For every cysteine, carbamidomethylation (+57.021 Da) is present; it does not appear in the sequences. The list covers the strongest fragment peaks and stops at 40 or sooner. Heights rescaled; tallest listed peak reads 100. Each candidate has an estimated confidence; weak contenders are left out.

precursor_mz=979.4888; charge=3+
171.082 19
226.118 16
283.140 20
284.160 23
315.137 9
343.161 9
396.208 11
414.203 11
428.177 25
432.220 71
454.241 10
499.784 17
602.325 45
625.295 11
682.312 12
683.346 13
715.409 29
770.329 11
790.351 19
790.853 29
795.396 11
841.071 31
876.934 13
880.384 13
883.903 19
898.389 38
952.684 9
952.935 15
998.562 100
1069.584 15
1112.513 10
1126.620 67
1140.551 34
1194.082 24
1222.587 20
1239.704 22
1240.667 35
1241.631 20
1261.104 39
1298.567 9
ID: none found
Observed mass: 2935.445 Da

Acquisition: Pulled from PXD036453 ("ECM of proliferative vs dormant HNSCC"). The study covers Homo sapiens and Mus musculus. Sample details: strain: HEp3; material: tumor xenograft; health: head and neck squamous cell carcinoma; tumor state: proliferative; extract: decellularized ECM-enriched insoluble fraction. Enzyme used for proteolysis: trypsin. MS/MS acquired on LTQ Orbitrap Velos.